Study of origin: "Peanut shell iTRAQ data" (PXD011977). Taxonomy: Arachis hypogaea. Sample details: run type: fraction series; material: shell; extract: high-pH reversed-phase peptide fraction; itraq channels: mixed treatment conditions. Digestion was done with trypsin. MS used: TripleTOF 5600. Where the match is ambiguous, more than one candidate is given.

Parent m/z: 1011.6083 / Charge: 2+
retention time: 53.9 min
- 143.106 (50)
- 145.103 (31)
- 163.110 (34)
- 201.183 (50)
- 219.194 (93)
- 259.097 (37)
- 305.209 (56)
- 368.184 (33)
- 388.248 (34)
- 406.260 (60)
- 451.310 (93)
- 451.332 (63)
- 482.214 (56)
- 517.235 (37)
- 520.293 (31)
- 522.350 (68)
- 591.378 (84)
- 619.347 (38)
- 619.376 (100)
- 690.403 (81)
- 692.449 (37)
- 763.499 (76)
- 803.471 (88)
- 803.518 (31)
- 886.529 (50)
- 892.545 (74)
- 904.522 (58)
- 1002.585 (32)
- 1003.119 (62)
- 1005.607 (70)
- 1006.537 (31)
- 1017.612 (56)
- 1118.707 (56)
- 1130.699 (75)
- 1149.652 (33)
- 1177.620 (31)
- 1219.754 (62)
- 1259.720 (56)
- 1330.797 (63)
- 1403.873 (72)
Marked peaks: 619.376 b3+ | 451.310 y1+ | 591.378 a3+ | 690.403 b4+ | 763.499 y5+ | 1130.699 b8+ | 892.545 y6+ | 1403.873 y11+ | 1005.607 y7+ | 522.350 y2+ | 1330.797 b10+ | 1219.754 y9+ | 1003.119 precursor-NH3++ | 406.260 b1+ | 1017.612 b7+ | 1118.707 y8+ | 886.529 b6-H2O+ | 692.449 y4+
Shortlist:
  (itraq8)-TNVALTLLEAGLAK(itraq8) - 99%
Modified residues: an iTRAQ 8-plex tag on the N-terminus and an iTRAQ 8-plex tag on K14
Monoisotopic mass: 2021.2346 Da
Precursor error: -16.1 ppm
Bond coverage: 11 of 13
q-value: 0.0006
Measured neutral mass: 2021.202 Da